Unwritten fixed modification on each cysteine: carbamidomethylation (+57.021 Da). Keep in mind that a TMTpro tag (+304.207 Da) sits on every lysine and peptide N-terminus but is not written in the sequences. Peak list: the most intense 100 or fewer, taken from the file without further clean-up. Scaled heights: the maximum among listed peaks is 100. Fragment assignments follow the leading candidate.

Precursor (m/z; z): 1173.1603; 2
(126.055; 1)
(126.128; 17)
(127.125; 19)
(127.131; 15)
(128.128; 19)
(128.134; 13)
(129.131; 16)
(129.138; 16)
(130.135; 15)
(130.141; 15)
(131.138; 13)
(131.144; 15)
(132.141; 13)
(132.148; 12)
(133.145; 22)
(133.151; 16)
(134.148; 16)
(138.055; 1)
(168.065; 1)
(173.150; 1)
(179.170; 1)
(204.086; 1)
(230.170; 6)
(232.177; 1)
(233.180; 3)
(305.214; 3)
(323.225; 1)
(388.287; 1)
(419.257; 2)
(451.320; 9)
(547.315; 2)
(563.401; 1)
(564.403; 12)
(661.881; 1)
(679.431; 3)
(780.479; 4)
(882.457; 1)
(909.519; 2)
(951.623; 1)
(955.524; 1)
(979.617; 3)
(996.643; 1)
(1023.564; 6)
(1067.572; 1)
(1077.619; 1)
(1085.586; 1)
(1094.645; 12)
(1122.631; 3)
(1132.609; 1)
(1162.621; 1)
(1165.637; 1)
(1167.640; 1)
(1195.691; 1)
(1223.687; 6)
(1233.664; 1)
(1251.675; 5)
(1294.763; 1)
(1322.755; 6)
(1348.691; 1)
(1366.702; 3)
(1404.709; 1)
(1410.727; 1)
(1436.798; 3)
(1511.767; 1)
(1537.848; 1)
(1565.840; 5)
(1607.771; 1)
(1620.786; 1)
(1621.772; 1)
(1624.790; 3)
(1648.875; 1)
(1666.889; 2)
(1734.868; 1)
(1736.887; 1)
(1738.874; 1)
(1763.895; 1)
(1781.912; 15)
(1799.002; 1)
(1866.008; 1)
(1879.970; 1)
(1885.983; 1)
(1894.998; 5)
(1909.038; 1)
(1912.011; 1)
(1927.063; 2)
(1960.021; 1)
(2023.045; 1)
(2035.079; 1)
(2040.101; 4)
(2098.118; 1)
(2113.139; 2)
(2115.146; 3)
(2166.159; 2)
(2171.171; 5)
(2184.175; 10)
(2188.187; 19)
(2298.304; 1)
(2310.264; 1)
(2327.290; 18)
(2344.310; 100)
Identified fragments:
133.145 → reporter
127.125 → reporter
128.128 → reporter
126.128 → reporter
129.138 → reporter
134.148 → reporter
133.151 → reporter
129.131 → reporter
130.141 → reporter
130.135 → reporter
131.144 → reporter
127.131 → reporter
1781.912 → b_10
131.138 → reporter
132.141 → reporter
128.134 → reporter
564.403 → y_2
132.148 → reporter
1094.645 → b_4
451.320 → y_1
1223.687 → b_5
1023.564 → y_6
1322.755 → b_6
1251.675 → y_8
1894.998 → b_11
1565.840 → b_8
780.479 → y_4
1436.798 → b_7
979.617 → b_3
679.431 → y_3
305.214 → whole tag
1366.702 → y_9
1122.631 → y_7
1666.889 → b_9
419.257 → b_1
1927.063 → y_11
909.519 → y_5
547.315 → b_2
1763.895 → b_10-H2O
1233.664 → y_8-H2O
1294.763 → a_6
951.623 → a_3
1195.691 → a_5
1648.875 → b_9-H2O
955.524 → y_11-NH3++
1799.002 → y_10
1348.691 → y_9-H2O
1909.038 → y_11-H2O
1077.619 → b_4-NH3
661.881 → b_6++
882.457 → b_10-H2O++
1537.848 → a_8
Plausible peptides:
  NQKDEVNETDLK, 99%
Mods: only the fixed ones | Calculated monoisotopic mass: 2344.3056 Da | Precursor error: +0.2 ppm | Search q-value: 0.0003 | Source protein: Amino acid transporter heavy chain SLC3A2 (Slc3a2, Q794F9)

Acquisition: In terms of species, the sample is from Rattus norvegicus. The sample: material: hippocampus; time: young adult (8 weeks old at start); tmt mix: ethanol gavage and water gavage rats; fraction: 20. The proteins underwent trypsin digestion. Tandem mass spectra were obtained on Q Exactive HF.